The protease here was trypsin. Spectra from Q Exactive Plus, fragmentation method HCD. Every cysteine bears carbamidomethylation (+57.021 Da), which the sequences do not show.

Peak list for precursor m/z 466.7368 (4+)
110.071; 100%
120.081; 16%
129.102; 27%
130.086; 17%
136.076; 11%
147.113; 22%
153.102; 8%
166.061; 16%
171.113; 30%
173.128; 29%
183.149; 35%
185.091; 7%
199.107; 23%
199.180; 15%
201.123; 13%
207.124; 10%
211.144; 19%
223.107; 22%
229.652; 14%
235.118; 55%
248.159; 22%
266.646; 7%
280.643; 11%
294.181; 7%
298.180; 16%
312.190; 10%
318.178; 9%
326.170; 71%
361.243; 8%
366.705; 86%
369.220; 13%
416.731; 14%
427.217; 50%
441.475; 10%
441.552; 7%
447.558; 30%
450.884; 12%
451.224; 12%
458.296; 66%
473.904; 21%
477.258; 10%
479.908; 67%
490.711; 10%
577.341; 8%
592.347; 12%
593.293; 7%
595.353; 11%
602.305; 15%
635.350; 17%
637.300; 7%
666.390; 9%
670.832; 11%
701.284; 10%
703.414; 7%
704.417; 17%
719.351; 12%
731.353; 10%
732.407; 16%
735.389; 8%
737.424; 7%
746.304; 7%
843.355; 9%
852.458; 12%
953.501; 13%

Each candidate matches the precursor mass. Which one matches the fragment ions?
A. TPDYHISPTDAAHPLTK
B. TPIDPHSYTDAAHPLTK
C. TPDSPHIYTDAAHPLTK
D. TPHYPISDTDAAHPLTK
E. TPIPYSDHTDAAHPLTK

Candidate B, TPIDPHSYTDAAHPLTK.

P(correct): 99%
Fragment ions: 110.071 is imm(H); 129.102 is y1-H2O; 130.086 is y1-NH3; 136.076 is imm(Y); 147.113 is y1; 171.113 is a2; 183.149 is int(PI-CO); 199.107 is b2; 207.124 is int(PH-CO); 211.144 is int(PI); 229.652 is y4^2; 235.118 is int(PH); 248.159 is y2; 294.181 is b3-H2O; 298.180 is y5^2; 312.190 is b3; 326.170 is int(PID); 361.243 is y3; 369.220 is y7^2; 427.217 is b4; 441.475 is y16^4; 447.558 is y12^3; 458.296 is y4; 477.258 is y9^2; 479.908 is y13^3; 577.341 is y5-H2O; 593.293 is y11-H2O^2; 595.353 is y5; 602.305 is y11^2; 666.390 is y6; 670.832 is y12^2; 701.284 is int(PHSYTD); 719.351 is y13^2; 737.424 is y7; 852.458 is y8; 953.501 is y9